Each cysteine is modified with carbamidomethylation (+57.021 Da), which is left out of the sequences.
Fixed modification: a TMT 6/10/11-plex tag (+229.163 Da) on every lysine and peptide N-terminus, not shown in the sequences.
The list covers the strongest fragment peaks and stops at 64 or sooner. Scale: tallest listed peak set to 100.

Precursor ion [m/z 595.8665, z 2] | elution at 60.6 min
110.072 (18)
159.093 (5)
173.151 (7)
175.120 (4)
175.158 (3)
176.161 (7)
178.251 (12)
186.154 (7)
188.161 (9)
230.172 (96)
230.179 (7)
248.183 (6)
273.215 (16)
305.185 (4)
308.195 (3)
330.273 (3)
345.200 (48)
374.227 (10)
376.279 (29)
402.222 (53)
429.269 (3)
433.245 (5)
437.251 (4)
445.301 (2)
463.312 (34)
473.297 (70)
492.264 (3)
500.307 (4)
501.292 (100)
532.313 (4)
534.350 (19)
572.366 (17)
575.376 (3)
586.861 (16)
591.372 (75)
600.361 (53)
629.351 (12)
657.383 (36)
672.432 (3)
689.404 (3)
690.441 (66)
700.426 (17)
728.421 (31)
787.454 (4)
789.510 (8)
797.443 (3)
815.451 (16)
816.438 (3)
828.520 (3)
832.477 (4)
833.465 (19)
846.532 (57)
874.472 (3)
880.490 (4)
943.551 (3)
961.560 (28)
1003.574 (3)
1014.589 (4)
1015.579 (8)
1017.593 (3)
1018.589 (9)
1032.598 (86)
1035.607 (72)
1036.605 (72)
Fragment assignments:
  376.279 y1
  463.312 y2
  534.350 y3
  591.372 y4
  690.441 y5
  789.510 y6
  846.532 y7
  345.200 b1
  402.222 b2
  501.292 b3
  600.361 b4
  657.383 b5
  728.421 b6
  815.451 b7
  445.301 y2-H2O
  672.432 y5-H2O
  828.520 y7-H2O
  797.443 b7-H2O
  374.227 a2
  473.297 a3
  572.366 a4
  700.426 a6
  787.454 a7
  586.861 precursor-H2O++
  230.172 tag ion
Top hit: DGVVGASK
Estimated confidence: secure
Mods: only the fixed ones
Elemental formula: C46[13C]8H93N11[15N]2O16
Theoretical neutral mass: 1189.7072 Da
Precursor mass error: +9.4 ppm
Matched intensity: 65%
Cleavages seen: 7 of 7
Source protein: DUF1156 domain-containing protein (Dhaf_0638, B8FV57)
Location: 831-838
Species: Desulfitobacterium hafniense
Observed mass: 1189.718 Da

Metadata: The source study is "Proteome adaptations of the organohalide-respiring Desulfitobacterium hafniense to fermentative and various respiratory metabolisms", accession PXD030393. organism=Desulfitobacterium hafniense DCB-2. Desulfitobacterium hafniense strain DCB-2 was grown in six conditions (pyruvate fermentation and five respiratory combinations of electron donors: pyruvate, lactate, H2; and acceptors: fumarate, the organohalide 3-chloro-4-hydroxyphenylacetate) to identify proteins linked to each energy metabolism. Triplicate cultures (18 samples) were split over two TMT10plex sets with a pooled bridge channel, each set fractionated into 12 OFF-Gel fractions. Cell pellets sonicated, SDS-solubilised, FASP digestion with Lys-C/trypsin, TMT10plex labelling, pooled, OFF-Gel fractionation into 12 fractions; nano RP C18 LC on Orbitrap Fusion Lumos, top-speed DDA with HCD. Sample conditions: strain: DCB-2; material: cells; extract: OFF-Gel peptide fraction; fraction: 05. Digestion protease: trypsin. Acquired on Orbitrap Fusion Lumos with HCD.